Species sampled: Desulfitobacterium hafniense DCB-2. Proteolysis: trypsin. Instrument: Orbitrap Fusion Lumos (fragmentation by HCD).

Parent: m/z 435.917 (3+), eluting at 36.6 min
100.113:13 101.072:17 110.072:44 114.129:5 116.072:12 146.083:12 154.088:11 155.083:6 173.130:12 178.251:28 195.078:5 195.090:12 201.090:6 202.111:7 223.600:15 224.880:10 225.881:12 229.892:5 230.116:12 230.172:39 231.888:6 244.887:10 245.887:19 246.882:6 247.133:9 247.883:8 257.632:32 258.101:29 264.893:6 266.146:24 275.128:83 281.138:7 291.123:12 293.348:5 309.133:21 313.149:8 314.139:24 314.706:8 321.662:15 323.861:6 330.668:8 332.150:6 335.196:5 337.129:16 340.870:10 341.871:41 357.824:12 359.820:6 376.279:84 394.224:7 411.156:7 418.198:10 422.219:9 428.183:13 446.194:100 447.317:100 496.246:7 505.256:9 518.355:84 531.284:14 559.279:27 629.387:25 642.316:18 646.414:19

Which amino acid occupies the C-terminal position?
Residue: lysine (K).

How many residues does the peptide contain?
10 residues long.

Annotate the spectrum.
[(376.279, "y1+ +K[TMT6plex]"), (447.317, "y2+ +A"), (518.355, "y3+ +A"), (646.414, "y4+ +Q"), (275.128, "b2+ +HH"), (332.150, "b3+ +G"), (446.194, "b4+ +N"), (223.600, "b4++"), (559.279, "b5+ +I"), (330.668, "b6++ +T"), (629.387, "y4-NH3+"), (314.139, "b3-H2O+"), (428.183, "b4-H2O+"), (642.316, "b6-H2O+"), (321.662, "b6-H2O++"), (247.133, "a2+"), (418.198, "a4+"), (531.284, "a5+"), (195.090, "internal HG"), (230.116, "internal TQ"), (309.133, "internal HGN"), (422.219, "internal HGNI"), (101.072, "Q immonium"), (110.072, "H immonium"), (230.172, "tag ion")]

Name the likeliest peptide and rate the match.
HHGNITQAAK[TMT6plex] (prob. 99%)

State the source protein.
Stage 0 sporulation protein A homolog (Dhaf_0198, B8FZI3), residues 432 to 441.

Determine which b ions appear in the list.
b2, b3, b4, b5 and b6.

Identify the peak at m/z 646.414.
The ion y4+ gives the peak at m/z 646.414; it corresponds to the last 4 residues (QAAK), charge 1+.